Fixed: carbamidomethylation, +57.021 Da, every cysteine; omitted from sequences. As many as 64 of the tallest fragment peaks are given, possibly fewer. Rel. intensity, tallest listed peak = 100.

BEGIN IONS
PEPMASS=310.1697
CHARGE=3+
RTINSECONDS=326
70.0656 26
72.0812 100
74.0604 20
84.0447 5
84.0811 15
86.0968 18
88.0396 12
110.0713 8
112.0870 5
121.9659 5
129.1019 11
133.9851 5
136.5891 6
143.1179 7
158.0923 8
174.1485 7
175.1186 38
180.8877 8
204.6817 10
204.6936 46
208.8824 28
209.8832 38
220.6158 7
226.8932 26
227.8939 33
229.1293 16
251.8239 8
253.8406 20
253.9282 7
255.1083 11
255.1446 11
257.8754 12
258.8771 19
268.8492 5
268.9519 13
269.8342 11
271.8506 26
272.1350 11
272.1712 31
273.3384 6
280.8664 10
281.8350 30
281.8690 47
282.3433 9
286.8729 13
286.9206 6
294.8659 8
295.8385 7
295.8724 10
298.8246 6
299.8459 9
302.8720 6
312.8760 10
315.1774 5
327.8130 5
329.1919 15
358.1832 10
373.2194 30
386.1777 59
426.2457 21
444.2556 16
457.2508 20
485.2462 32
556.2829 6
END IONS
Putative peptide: DRNVATPR (almost certain, 99%)
Chemical formula: C37H65N15O13
Calculated monoisotopic mass: 927.4886 Da
Share of listed intensity explained: 43%
Backbone bonds with an ion: 6 of 7
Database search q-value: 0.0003
Precursor neutral mass: 927.487 Da
Marked peaks:
70.0656: immonium P
72.0812: immonium V
74.0604: immonium T
88.0396: a1
112.0870: immonium R-NH3
136.5891: y2 2+
158.0923: y1-NH3
175.1186: y1
255.1083: b2-NH3
255.1446: y2-NH3
272.1350: b2
272.1712: y2
358.1832: a3
373.2194: y3
386.1777: b3
426.2457: y4-H2O
444.2556: y4
457.2508: a4
485.2462: b4
556.2829: b5

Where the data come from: The biological source of the sample is Mus musculus. Conditions of this sample: treatment: IgG control pull-down. The enzyme used for digestion was trypsin. Instrument = Q Exactive; fragmentation = HCD.